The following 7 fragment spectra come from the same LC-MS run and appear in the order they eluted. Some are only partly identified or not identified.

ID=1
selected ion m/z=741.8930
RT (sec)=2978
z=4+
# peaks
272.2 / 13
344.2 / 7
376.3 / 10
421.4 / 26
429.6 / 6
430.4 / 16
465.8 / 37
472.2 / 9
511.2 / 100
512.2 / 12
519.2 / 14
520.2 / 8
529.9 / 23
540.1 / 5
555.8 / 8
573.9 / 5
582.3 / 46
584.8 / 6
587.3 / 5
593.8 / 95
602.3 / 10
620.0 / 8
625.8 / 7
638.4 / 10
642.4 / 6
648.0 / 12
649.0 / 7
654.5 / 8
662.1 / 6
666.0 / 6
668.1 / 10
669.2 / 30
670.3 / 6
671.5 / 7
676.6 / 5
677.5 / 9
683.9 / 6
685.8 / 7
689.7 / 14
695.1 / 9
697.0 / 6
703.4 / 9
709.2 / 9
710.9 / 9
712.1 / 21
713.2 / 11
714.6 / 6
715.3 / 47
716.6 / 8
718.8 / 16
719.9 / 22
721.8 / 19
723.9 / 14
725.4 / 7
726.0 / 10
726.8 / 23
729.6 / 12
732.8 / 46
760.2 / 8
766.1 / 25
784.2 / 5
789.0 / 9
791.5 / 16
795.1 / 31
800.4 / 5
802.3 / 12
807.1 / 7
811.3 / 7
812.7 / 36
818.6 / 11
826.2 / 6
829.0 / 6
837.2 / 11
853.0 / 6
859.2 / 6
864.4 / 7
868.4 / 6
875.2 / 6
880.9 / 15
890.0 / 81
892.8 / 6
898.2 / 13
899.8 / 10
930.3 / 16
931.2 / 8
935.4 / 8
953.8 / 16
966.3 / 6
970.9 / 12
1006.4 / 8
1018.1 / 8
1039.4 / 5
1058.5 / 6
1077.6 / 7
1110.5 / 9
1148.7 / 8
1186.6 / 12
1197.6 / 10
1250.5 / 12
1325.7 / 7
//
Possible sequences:
* [TMT6plex]-FAAPVSGAQQPSASAGAAAAAAAAASAPAAPR	very likely, 90%
Molecular formula: C125[13C]4H207N38[15N]O41; Monoisotopic mass: 2963.5416 Da; Protein: E3 ubiquitin-protein ligase ZNRF2 (Znrf2, Q71FD5); Stretches of unproven order: F1-A3, P4-V5, G7-A8, P11-S14, A15-G16, P28-A30, P31-R32
Fragment annotation:
y2 272.2
y5 511.2
y6 582.3
y7 669.2
y9 811.3
y18(2+) 718.8
y22(2+) 890.0
y23(2+) 953.8
y24(2+) 1018.1
b3 519.2
b5 715.3
b6 802.3
b8(2+) 465.8
b9 1058.5
b10 1186.6
b10(2+) 593.8
b16(2+) 829.0
b18(2+) 899.8
b20(2+) 970.9
y22-H2O(2+) 880.9
b21(2+) or y12-H2O 1006.4
y5+i 512.2
y7+i 670.3

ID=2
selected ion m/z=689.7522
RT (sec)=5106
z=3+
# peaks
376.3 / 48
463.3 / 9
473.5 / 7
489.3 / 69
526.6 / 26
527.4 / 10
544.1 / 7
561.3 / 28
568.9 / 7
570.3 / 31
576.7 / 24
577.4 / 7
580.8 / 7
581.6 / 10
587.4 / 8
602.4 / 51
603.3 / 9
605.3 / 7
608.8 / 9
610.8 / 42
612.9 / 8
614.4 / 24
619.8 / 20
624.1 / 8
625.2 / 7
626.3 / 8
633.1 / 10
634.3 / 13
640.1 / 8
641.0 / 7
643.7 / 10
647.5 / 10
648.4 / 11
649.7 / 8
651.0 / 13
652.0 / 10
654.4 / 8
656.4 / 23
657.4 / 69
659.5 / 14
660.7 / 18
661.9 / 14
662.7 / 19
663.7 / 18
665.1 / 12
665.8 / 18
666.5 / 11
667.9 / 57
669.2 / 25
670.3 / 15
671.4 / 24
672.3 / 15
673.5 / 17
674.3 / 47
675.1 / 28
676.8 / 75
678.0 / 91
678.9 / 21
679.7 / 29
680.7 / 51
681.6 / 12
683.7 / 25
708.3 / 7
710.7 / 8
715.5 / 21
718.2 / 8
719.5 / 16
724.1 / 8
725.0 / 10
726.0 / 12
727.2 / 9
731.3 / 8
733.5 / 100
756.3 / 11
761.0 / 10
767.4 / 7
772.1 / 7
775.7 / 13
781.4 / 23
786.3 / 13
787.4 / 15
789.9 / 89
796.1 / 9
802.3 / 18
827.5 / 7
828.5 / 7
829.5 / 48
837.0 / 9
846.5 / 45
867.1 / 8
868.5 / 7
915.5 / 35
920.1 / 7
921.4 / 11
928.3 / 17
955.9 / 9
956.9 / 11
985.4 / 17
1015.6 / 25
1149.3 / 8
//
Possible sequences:
* [TMT6plex]-QEMIAIHSVNLLLK[TMT6plex]	near certain, 99%
Molecular formula: C88[13C]8H165N21[15N]2O24S; Monoisotopic mass: 2066.2328 Da; Protein: Intermembrane lipid transfer protein VPS13C (Vps13c, Q8BX70); Stretches of unproven order: Q1-M3
Fragment annotation:
y1 376.3
y2 489.3
y3 602.4
y4 715.5
y5 829.5
y7 1015.6
y8(2+) 577.4
y10(2+) 669.2
y11(2+) 726.0
b4 731.3
b5 802.3
b6 915.5
b8(2+) 570.3
b9(2+) 619.8
b10(2+) 676.8
b11(2+) 733.5
b12(2+) 789.9
b13(2+) 846.5
b9-H2O(2+) 610.8
b10-H2O(2+) 667.9
y3+i 603.3

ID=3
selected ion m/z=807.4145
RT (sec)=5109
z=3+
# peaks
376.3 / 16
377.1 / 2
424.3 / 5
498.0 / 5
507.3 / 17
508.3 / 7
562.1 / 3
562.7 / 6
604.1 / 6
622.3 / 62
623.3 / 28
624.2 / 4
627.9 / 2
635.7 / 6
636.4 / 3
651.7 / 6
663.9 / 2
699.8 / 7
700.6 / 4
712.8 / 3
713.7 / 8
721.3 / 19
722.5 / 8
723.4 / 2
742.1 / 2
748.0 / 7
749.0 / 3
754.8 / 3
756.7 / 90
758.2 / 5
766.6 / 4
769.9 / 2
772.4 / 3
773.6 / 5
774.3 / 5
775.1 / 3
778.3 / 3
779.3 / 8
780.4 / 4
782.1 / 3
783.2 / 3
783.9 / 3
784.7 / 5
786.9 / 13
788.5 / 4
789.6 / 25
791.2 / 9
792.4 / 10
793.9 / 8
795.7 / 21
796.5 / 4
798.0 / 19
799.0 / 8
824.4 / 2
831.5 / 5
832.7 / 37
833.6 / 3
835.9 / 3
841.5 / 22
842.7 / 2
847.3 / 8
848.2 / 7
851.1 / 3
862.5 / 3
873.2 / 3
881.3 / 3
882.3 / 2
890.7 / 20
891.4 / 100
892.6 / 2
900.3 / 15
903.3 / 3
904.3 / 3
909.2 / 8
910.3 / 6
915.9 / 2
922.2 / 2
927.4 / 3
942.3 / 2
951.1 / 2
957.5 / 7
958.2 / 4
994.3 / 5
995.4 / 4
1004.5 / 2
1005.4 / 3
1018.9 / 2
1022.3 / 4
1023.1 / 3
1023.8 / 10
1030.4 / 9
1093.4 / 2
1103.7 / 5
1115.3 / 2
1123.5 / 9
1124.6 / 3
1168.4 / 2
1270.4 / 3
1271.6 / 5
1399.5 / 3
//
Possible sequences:
* [TMT6plex]-ENM[Oxidation]QVFEFQLTSVDMK[TMT6plex]	near certain, 99%
Molecular formula: C101[13C]8H172N22[15N]2O33S2; Monoisotopic mass: 2419.2169 Da; Protein: Akr1c20 protein (Akr1c20, Q8VC77); Stretches of unproven order: E1-V5, F8-L10, T11-S12
Fragment annotation:
y1 376.3
y2 507.3
y3 622.3
y4 721.3
y10(2+) 713.7
b5 847.3
b6 994.3
b7 1123.5
b10(2+) 756.7
y7-H2O 1004.5
b11-H2O(2+) 798.0
b12-H2O(2+) 841.5
y6-H2O or b13-H2O(2+) 891.4
y1+i 377.1
y2+i 508.3
y3+i 623.3
y4+i 722.5
b6+i 995.4
b7+i 1124.6

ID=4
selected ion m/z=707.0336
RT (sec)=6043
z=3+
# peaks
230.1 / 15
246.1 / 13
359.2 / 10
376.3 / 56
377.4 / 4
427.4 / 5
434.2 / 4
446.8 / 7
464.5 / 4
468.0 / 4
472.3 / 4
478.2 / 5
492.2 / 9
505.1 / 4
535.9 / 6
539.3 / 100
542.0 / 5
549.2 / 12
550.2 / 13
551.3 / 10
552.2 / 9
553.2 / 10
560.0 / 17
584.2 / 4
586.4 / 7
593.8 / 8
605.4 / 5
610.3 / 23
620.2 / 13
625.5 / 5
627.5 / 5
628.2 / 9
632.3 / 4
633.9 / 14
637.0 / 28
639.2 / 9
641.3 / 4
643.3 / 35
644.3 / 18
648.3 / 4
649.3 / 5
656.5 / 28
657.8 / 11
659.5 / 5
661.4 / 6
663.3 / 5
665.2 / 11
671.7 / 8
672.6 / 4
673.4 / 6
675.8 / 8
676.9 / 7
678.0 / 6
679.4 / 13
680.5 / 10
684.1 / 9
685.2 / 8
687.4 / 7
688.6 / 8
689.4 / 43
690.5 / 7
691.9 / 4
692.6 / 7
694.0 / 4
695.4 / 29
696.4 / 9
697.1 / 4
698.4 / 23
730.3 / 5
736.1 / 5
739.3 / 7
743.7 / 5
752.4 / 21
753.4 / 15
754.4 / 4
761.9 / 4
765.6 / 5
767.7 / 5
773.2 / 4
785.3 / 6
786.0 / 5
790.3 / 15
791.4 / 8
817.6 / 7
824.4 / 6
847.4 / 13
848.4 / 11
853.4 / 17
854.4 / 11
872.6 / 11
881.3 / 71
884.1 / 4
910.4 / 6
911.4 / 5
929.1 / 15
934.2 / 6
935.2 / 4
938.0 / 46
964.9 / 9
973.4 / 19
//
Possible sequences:
* [TMT6plex]-YVFITGC[Carbamidomethyl]DSGFGNLLAR	very likely, 90%
Molecular formula: C93[13C]4H148N23[15N]O27S; Monoisotopic mass: 2118.0771 Da; Stretches of unproven order: Y1-V2, C7-S9, G12-N13
Fragment annotation:
y2 246.1
y3 359.2
y4 472.3
y6 643.3
y7 790.3
y8 847.4
y12(2+) 633.9
y13(2+) 684.1
b2 492.2
b3 639.2
b4 752.4
b5 853.4
b6 910.4
b9(2+) 637.0
b10(2+) 665.2
b14(2+) 881.3
b16(2+) 973.4
y6+i 644.3
y7+i 791.4
b5+i 854.4

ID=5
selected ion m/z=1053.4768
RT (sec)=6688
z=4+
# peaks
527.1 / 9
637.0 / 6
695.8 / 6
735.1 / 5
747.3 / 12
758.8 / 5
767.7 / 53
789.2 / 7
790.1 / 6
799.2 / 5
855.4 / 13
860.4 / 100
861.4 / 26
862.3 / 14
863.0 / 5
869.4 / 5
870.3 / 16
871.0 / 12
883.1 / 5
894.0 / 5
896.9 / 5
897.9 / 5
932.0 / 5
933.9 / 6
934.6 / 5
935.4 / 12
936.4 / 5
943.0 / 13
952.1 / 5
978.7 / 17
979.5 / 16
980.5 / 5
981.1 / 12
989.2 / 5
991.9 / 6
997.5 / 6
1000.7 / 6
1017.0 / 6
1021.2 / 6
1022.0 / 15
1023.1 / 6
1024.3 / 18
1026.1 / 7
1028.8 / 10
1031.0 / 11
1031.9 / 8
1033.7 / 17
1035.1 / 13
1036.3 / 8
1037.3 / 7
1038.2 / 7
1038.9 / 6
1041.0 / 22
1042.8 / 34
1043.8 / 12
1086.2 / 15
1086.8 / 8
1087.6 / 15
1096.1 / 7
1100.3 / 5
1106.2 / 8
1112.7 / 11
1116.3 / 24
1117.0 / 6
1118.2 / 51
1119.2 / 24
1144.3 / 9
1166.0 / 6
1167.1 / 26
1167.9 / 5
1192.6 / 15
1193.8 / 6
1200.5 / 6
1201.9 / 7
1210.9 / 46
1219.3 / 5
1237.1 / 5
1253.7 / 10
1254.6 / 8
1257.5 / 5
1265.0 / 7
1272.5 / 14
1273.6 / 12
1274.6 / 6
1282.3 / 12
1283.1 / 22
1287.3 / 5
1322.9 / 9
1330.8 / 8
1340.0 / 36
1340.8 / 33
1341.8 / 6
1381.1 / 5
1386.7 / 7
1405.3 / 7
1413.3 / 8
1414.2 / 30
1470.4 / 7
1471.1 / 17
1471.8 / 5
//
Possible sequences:
* [TMT6plex]-C[Carbamidomethyl]VEELPEWNFDGSSTFQSEGSNSNMYLHPVAM[Oxidation]FR	toss-up, 60%
* [TMT6plex]-C[Carbamidomethyl]VEELPEWNFDGSSTFQSEGSNSNM[Oxidation]YLHPVAMFR	long shot, 30%
The site of the modification is ambiguous.
Fragment annotation for the leading candidate:
y15(2+) 870.3
y17(2+) 978.7
y19(2+) 1116.3
y22(2+) 1253.7
y23(2+) 1282.3
y24(2+) 1340.0
y25(2+) 1413.3
y29(3+) 1118.2
b4 747.3
b5 860.4
b8 1272.5
b9 1386.7
y7-H2O or y23(3+) 855.4
y18(2+) or y27(3+) 1042.8
b5+i 861.4
b8+i 1273.6

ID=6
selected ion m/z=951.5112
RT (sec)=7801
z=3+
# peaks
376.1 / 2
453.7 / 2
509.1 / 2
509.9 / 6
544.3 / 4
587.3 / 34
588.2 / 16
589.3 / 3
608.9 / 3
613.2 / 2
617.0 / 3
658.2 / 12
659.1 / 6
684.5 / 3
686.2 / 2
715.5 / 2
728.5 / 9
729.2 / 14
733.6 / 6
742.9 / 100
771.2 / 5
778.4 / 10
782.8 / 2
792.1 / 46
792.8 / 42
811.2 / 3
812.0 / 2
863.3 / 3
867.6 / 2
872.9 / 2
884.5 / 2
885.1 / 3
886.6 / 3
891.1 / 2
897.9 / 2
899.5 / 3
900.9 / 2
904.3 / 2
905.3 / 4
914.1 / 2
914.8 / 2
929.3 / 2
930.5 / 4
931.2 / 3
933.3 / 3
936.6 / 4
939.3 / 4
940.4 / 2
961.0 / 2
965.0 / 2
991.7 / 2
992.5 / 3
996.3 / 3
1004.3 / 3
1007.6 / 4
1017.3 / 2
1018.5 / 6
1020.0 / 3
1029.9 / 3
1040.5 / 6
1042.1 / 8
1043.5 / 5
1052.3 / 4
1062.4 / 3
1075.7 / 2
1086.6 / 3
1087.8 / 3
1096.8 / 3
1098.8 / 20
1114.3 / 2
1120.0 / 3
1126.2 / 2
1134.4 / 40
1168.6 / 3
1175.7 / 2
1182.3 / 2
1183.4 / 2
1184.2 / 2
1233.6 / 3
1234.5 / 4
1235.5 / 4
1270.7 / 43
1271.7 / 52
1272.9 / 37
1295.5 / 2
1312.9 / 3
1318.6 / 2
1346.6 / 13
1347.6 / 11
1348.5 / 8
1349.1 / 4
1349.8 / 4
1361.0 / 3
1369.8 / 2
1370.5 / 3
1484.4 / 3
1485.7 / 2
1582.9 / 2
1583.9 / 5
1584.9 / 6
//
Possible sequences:
* [TMT6plex]-C[Carbamidomethyl]LLC[Carbamidomethyl]GALSELHVPSEWLAPGGK[TMT6plex]	near certain, 99%
Molecular formula: C122[13C]8H208N30[15N]2O35S2; Monoisotopic mass: 2851.5130 Da; Protein: Deubiquitinating protein VCPIP1 (Vcpip1, Q80T83); Stretches of unproven order: C1-A6, L7-E9, P13-L17, P19-G21
Fragment annotation:
y1 376.1
y4 587.3
y5 658.2
y10 1270.7
y11 1369.8
b6 904.3
b9 1233.6
b10 1346.6
b12(2+) 792.1
y20-H2O(3+) or y20-NH3(3+) 778.4
y4+i 588.2
y5+i 659.1
b10+i 1347.6

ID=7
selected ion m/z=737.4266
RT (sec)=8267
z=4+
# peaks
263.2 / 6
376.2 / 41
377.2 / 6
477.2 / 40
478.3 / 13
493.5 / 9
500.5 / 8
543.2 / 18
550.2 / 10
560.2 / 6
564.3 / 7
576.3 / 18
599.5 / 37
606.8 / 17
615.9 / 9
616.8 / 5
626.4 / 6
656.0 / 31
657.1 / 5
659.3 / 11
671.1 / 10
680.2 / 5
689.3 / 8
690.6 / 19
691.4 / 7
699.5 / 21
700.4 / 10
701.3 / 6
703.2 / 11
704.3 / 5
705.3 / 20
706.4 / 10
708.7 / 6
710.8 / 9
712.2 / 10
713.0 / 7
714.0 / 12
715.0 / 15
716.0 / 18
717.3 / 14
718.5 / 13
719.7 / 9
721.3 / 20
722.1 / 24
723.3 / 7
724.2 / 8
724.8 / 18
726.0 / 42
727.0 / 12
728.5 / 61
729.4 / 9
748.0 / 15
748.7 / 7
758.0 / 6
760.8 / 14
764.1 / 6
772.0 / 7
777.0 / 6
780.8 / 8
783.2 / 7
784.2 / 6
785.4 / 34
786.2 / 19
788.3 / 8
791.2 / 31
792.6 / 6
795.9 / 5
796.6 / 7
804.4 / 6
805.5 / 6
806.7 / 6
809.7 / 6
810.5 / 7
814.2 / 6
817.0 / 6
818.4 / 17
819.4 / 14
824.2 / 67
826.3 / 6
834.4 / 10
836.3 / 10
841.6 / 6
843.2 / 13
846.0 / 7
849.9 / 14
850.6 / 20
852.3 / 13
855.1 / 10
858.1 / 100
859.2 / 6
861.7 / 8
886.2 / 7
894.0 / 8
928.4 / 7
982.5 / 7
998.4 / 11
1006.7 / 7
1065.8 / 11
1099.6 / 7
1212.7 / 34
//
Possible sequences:
* [TMT6plex]-LNTSIQVVLLSATM[Oxidation]PTDVLEVTK[TMT6plex]	very likely, 90%
Molecular formula: C125[13C]8H230N28[15N]2O41S; Monoisotopic mass: 2945.6765 Da; Protein: Eukaryotic initiation factor 4A-II (Eif4a2, P10630); Stretches of unproven order: L1-L10, A12-T13, P15-V18
Fragment annotation:
y1 376.2
y2 477.2
y3 576.3
y4 705.3
y5 818.4
y9(2+) 615.9
y10(2+) 689.3
b10(2+) 656.0
b11(2+) 699.5
b13(2+) 785.4
b11-H2O(2+) 690.6
b12-H2O(2+) 726.0
b14-H2O(2+) 849.9
y1+i 377.2
y2+i 478.3
y4+i 706.4

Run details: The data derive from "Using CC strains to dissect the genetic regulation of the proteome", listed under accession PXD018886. The sample under study is from Mus musculus. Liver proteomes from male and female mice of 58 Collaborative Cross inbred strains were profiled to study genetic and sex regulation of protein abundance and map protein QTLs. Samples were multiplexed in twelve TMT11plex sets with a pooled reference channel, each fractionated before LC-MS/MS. Recorded for this sample: material: liver; strain: Collaborative Cross inbred strains (mixed); mixed: 10 Collaborative Cross mice of both sexes plus pooled reference channel. Enzyme: trypsin. Acquisition: CID on Orbitrap Fusion Lumos. MS2 resolution: low (0.5 m/z tolerance).